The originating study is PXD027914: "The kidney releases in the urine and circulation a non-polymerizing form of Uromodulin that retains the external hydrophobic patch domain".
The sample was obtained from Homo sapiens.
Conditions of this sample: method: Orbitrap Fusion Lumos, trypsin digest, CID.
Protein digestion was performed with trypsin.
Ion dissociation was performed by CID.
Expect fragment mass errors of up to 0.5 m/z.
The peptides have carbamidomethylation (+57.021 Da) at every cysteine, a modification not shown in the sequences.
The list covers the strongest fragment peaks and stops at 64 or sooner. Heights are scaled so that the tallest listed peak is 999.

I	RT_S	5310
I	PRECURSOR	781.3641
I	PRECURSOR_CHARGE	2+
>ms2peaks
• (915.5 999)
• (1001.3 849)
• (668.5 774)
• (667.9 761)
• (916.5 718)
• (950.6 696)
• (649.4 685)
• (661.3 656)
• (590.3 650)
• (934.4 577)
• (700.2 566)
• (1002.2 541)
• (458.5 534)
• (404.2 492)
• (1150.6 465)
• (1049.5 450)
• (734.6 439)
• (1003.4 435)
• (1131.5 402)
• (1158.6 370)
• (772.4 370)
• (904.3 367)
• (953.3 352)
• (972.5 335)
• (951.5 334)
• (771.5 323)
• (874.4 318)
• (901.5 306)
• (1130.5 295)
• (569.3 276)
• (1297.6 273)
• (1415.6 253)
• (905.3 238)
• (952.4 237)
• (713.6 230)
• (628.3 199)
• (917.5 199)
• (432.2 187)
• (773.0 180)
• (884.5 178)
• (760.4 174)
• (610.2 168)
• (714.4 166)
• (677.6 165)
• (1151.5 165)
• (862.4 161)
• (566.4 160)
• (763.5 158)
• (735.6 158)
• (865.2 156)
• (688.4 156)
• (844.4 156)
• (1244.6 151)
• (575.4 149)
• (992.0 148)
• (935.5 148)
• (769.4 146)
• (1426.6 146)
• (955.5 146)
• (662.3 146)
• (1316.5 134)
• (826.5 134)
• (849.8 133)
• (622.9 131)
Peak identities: y3+ 432.2, y4+ 569.3, b5-H2O+ 610.2, b5+ 628.3, y10++ 649.4, y5+ or y11++ 700.2, y6+ 771.5, prec-H2O++ 772.4, b7-H2O+ 844.4, b7+ 862.4, y7+ 934.4, y7+ iso1 935.5, y8+ 1049.5, b9+ 1130.5, y9+ 1150.6, y9+ iso1 1151.5, y10+ 1297.6, b10+ 1316.5, b11+ 1415.6
Call: YTFTDYAMHWVK
P(correct): 99%
PTMs: none; Elemental formula: C75H100N16O19S; Calculated mass: 1560.7071 Da; Precursor error: +4.2 ppm; Matched intensity: 28%; Backbone bonds with an ion: 10 of 11; Termini: one end was not made by the enzyme